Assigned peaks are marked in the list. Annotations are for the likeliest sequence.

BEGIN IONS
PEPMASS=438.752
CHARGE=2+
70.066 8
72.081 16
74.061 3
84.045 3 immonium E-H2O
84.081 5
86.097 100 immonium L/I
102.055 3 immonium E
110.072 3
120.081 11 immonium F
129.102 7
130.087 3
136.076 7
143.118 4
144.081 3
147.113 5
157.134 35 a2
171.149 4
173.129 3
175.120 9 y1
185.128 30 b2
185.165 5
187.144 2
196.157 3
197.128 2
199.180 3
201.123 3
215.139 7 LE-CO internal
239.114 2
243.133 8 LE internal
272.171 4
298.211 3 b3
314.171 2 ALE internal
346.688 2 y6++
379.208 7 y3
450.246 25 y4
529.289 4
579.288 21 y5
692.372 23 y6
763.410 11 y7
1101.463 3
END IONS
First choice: LALEAGFR (99%)
Calculated mass: 875.4865 Da; Matched intensity: 74%; Measured neutral mass: 875.489 Da; Order not fixed by the main ion series: G6-F7

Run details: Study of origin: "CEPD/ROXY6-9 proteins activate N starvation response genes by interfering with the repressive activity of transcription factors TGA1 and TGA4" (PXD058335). The sample derives from Arabidopsis thaliana. enzyme=trypsin. Measurements were performed with Q Exactive HF as the instrument. Fragment peaks have been charge-reduced to 1+ wherever their charge could be determined.